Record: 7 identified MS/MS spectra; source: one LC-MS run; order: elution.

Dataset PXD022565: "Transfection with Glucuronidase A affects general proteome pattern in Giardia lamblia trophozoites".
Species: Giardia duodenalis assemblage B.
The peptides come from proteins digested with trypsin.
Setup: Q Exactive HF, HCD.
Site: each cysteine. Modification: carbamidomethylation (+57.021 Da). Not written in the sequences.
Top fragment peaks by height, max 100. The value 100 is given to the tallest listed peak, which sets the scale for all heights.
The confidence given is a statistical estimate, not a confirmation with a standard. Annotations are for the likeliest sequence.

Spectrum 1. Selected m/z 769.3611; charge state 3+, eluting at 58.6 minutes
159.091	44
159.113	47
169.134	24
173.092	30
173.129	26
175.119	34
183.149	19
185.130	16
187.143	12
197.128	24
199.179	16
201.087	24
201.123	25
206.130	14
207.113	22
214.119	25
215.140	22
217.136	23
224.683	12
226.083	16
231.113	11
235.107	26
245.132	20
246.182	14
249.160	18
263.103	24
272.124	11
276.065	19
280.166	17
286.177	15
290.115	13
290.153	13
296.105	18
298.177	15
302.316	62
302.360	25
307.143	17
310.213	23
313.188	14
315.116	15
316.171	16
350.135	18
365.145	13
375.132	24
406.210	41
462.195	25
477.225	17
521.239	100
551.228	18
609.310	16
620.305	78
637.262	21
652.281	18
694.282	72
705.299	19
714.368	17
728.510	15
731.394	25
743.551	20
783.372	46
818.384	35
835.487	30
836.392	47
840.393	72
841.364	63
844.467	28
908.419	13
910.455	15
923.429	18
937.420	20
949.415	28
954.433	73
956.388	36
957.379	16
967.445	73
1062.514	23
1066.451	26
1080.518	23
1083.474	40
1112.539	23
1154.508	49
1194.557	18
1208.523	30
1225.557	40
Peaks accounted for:
246.182	y(2) +VK
406.210	y(3) +C
521.239	y(4) +D
620.305	y(5) +V
783.372	y(6) +Y
840.393	y(7) +G
954.433	y(8) +N
1083.474	y(9) +E
1154.508	y(10) +A
1225.557	y(11) +A
365.145	b(4)
551.228	b(5) +W
652.281	b(6) +T
836.392	b(8) +AL
967.445	b(9) +M
1080.518	b(10) +L
937.420	y(8)-NH3
1066.451	y(9)-NH3
1208.523	y(11)-NH3
290.115	b(3)-H2O
705.299	b(7)-H2O
818.384	b(8)-H2O
949.415	b(9)-H2O
1062.514	b(10)-H2O
173.092	TA internal
185.130	AL internal
201.087	AE internal
217.136	LM-CO internal
245.132	LM internal
272.124	AAE internal
276.065	DC internal
286.177	TAL internal
316.171	ALM internal
375.132	VDC internal
159.091	imm(W)
Top candidate: SGYGWTALMLAAENGYVDCVK isolated at M+1
Chance of being right: 99%
Explained intensity: 51%; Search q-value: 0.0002

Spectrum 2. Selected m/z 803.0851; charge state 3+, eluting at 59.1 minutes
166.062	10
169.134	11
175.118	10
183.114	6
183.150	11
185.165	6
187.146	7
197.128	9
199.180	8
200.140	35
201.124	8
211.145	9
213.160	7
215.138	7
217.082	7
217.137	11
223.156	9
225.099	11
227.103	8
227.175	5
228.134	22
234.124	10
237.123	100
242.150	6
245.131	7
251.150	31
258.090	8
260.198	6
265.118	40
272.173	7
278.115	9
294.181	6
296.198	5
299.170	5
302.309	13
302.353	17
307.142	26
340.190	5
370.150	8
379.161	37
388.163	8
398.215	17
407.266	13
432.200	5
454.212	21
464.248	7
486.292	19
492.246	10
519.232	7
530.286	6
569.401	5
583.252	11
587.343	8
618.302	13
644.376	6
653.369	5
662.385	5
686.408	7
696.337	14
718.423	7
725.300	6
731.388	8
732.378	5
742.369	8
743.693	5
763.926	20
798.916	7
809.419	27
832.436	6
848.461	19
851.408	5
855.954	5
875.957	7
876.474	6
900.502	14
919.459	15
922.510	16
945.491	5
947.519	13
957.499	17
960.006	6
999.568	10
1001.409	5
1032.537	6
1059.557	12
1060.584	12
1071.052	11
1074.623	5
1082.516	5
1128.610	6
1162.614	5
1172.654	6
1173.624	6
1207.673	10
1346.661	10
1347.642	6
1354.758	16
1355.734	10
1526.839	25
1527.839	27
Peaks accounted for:
307.142	y(2) +CK
454.212	y(3) +F
583.252	y(4) +E
696.337	y(5) +L
809.419	y(6) +L
922.510	y(7) +I
1059.557	y(8) +H
530.286	y(8)²⁺
1172.654	y(9) +L
1526.839	y(13)
763.926	y(13)²⁺
875.957	y(15)²⁺ +SH
957.499	y(16)²⁺ +Y
1071.052	y(18)²⁺ +NI
265.118	b(2) +TY
379.161	b(3) +N
492.246	b(4) +I
1346.661	b(12)
742.369	b(13)²⁺ +H
798.916	b(14)²⁺ +I
1354.758	y(11)-H2O
1355.734	y(11)-NH3
237.123	a(2)
464.248	a(4)
370.150	YSH-H2O internal
388.163	YSH internal
1527.839	y(13) isotope
Top candidate: TYNIYSHPGSILHILLEFCK isolated at M+2
Chance of being right: 99%
Explained intensity: 43%; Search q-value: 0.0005

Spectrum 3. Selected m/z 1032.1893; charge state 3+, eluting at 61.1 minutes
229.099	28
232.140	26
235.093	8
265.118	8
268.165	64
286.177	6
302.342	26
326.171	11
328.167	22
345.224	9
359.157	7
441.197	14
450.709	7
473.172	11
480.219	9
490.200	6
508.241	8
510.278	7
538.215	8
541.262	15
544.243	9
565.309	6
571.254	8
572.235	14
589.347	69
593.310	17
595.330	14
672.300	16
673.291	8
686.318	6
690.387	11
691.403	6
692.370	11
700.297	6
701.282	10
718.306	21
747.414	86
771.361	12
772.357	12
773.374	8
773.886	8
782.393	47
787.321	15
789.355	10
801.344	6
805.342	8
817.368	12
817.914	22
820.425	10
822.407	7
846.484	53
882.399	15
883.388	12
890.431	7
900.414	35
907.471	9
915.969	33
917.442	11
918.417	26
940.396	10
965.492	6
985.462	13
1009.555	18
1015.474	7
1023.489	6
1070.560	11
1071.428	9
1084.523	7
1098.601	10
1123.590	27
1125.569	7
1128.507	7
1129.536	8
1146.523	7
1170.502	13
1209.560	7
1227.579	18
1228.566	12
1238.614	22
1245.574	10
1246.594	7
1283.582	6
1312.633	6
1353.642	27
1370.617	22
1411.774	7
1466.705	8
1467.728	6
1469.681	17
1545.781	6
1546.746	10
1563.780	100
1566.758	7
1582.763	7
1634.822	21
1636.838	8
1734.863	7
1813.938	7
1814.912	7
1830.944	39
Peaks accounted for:
232.140	y(2) +GR
345.224	y(3) +L
589.347	y(5) +PF
690.387	y(6) +T
747.414	y(7) +G
846.484	y(8) +V
1009.555	y(9) +Y
1123.590	y(10) +N
1238.614	y(11) +D
1353.642	y(12) +D
1466.705	y(13) +L
1563.780	y(14) +P
782.393	y(14)²⁺
1634.822	y(15) +A
817.914	y(15)²⁺
1830.944	y(17) +PV
915.969	y(17)²⁺
965.492	y(18)²⁺ +V
359.157	b(3) +QTE
490.200	b(4) +M
718.306	b(6) +VE
805.342	b(7) +S
918.417	b(8) +L
1015.474	b(9) +P
1545.781	y(14)-H2O
1546.746	y(14)-NH3
773.886	y(14)-NH3²⁺
907.471	y(17)-NH3²⁺
473.172	b(4)-NH3
571.254	b(5)-H2O
572.235	b(5)-NH3
700.297	b(6)-H2O
701.282	b(6)-NH3
787.321	b(7)-H2O
900.414	b(8)-H2O
890.431	a(8)
268.165	PVA internal
326.171	PLD internal
441.197	PLDD internal
Top candidate: QTEMVESLPM[Oxidation]VPVAPLDDNYVGTPFLGR isolated at M+3
Chance of being right: 85%
Runners-up: another sequence or form - 15%
Explained intensity: 60%; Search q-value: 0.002

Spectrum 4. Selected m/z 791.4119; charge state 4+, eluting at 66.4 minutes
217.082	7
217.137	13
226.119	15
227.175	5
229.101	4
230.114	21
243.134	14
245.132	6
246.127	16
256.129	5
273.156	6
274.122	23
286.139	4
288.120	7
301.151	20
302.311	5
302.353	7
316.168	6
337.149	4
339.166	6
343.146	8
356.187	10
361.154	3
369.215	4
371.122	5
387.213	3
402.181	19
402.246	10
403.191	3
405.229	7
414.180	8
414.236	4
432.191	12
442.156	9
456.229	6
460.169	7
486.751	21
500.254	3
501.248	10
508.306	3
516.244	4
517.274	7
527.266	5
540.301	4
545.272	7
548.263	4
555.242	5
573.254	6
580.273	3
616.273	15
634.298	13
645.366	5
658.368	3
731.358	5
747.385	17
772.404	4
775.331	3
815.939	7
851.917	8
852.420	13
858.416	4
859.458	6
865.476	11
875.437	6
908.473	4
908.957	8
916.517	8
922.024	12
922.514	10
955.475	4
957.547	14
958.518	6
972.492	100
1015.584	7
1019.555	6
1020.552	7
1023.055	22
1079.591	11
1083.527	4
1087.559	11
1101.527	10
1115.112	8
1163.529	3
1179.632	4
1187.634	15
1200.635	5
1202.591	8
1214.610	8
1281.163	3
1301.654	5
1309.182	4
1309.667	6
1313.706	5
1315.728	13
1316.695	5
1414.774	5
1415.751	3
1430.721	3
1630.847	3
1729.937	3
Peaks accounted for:
402.246	y(3) +QVR
517.274	y(4) +D
645.366	y(5) +K
916.517	y(8) +SAL
1015.584	y(9) +V
508.306	y(9)²⁺
1187.634	y(11) +GD
1315.728	y(12) +K
658.368	y(12)²⁺
1414.774	y(13) +V
1630.847	y(15) +SE
815.939	y(15)²⁺
1729.937	y(16) +V
865.476	y(16)²⁺
922.024	y(17)²⁺ +I
957.547	y(18)²⁺ +A
1023.055	y(19)²⁺ +M
1079.591	y(20)²⁺ +I
1115.112	y(21)²⁺ +A
1179.632	y(22)²⁺ +E
1309.182	y(25)²⁺ +GDS
230.114	b(3) +ASA
301.151	b(4) +A
432.191	b(5) +M
545.272	b(6) +L
1202.591	b(25)²⁺
500.254	y(4)-NH3
414.180	b(5)-H2O
527.266	b(6)-H2O
273.156	a(4)
274.122	AAM internal
286.139	LGD internal
288.120	SEA internal
316.168	AML internal
361.154	SAAM internal
414.236	EVKG internal
Top candidate: ASAAMLGDSEAIMAIVSEVKGDVSALKDQVR isolated at M+1
Chance of being right: 99%
Explained intensity: 36%; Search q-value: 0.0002

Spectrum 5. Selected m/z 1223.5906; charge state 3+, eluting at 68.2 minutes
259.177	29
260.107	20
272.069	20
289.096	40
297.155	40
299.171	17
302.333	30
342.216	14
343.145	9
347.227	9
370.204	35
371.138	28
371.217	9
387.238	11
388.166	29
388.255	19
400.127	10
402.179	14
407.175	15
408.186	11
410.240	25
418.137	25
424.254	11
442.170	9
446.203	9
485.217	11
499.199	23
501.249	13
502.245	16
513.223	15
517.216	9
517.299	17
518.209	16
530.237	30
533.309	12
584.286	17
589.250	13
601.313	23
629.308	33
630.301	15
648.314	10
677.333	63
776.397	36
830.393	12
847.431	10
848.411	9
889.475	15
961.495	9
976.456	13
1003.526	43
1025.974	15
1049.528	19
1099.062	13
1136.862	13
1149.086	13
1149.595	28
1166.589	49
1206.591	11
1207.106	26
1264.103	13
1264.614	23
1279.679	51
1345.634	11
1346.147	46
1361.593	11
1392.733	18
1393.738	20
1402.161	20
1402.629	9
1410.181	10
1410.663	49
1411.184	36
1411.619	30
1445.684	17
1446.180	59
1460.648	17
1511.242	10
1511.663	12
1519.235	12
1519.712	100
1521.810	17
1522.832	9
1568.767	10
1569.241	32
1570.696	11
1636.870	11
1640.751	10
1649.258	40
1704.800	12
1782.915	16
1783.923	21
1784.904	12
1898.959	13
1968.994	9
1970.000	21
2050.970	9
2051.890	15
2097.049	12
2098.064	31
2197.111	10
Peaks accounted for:
388.255	y(3) +QIK
517.299	y(4) +E
677.333	y(5) +C
776.397	y(6) +V
889.475	y(7) +L
584.286	y(9)²⁺ +YN[Deamidated]
1393.738	y(11) +IL
1521.810	y(12) +K
1636.870	y(13) +D
1783.923	y(14) +F
1898.959	y(15) +D
1970.000	y(16) +A
2098.064	y(18) +GA
1049.528	y(18)²⁺
2197.111	y(19) +V
1099.062	y(19)²⁺
1149.595	y(20)²⁺ +T
1207.106	y(21)²⁺ +D
1264.614	y(22)²⁺ +D
1346.147	y(23)²⁺ +Y
1410.663	y(24)²⁺ +E
1519.712	y(26)²⁺ +FA
1569.241	y(27)²⁺ +V
1649.258	y(28)²⁺ +C
370.204	b(4)
530.237	b(5) +C
629.308	b(6) +V
976.456	b(9) +FAE
1446.180	b(26)²⁺
1402.161	y(24)-NH3²⁺
1640.751	y(28)-NH3²⁺
1704.800	y(29)-NH3²⁺
830.393	b(8)-NH3
342.216	a(4)
502.245	a(5)
601.313	a(6)
260.107	CV internal
289.096	QC internal
299.171	GIQ internal
388.166	QCV internal
400.127	CEQ-H2O internal
402.179	IQC internal
407.175	CVF internal
418.137	CEQ internal
501.249	IQCV internal
Top candidate: AGIQCVFAEYDDTVGAADFDKILYN[Deamidated]LVCEQIK isolated at M+2
Chance of being right: 90%
Explained intensity: 56%

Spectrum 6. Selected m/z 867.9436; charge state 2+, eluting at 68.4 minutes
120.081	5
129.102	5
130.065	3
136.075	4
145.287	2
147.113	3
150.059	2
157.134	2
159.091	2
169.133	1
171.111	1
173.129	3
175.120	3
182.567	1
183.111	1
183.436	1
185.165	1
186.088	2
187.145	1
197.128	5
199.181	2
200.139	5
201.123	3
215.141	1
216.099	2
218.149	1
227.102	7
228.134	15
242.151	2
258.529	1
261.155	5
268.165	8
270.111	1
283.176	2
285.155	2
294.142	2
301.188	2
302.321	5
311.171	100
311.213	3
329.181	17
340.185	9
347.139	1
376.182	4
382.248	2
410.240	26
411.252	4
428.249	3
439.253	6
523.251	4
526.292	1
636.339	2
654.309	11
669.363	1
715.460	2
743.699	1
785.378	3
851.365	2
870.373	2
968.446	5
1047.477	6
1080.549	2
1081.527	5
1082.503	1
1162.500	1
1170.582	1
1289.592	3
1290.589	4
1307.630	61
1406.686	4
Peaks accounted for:
147.113	y(1) +K
261.155	y(2) +N
376.182	y(3) +D
523.251	y(4) +F
968.446	y(8)
1081.527	y(9) +L
1307.630	y(11) +PE
654.309	y(11)²⁺
1406.686	y(12) +V
228.134	b(2) +[Carbamyl]-AL
329.181	b(3) +T
428.249	b(4) +V
129.102	y(1)-H2O
851.365	y(7)-H2O
1290.589	y(11)-NH3
311.171	b(3)-H2O
410.240	b(4)-H2O
636.339	b(6)-H2O
200.139	a(2)
301.188	a(3)
169.133	VP-CO internal
173.129	TV-CO internal
183.111	TV-H2O internal
197.128	VP internal
201.123	TV internal
216.099	SQ internal
227.102	PE internal
340.185	PEL internal
347.139	SQM internal
439.253	VPEL internal
120.081	imm(F)
Top candidate: [Carbamyl]-ALTVPELVSQMFDNK
Chance of being right: 85%
Runners-up: another sequence or form - 15%
Explained intensity: 79%; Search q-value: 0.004

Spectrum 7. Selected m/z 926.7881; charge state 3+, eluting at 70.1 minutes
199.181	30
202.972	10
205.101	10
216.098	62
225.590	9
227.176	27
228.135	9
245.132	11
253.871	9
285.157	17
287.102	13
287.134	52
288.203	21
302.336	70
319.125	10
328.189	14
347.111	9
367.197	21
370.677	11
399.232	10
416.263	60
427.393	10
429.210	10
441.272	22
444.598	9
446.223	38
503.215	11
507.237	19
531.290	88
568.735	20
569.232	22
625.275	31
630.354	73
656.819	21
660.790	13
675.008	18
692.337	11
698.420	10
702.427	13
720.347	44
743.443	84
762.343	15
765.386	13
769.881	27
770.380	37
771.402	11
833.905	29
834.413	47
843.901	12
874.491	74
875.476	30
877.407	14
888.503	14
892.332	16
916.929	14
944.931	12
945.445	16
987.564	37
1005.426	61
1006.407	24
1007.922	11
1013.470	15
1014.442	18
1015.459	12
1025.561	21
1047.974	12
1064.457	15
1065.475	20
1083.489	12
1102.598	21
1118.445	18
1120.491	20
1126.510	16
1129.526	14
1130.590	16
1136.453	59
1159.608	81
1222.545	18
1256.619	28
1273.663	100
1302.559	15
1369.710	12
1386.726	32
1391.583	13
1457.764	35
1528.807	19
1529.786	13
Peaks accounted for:
288.203	y(2) +LR
416.263	y(3) +Q
531.290	y(4) +D
630.354	y(5) +V
743.443	y(6) +L
874.491	y(7) +M
987.564	y(8) +L
1102.598	y(9) +D
1159.608	y(10) +G
1273.663	y(11) +N
1386.726	y(12) +L
1457.764	y(13) +A
1528.807	y(14) +A
216.098	b(2) +TN
287.134	b(3) +A
892.332	b(8)
1005.426	b(9) +L
1136.453	b(10) +M
399.232	y(3)-NH3
1256.619	y(11)-NH3
1369.710	y(12)-NH3
1118.445	b(10)-H2O
1302.559	b(12)-H2O
228.135	LN internal
245.132	LM internal
285.157	LNG internal
328.189	LVD internal
Top candidate: TNAMDETELMLAALNGDLMLVDQLR isolated at M+1
Chance of being right: 99%
Explained intensity: 50%; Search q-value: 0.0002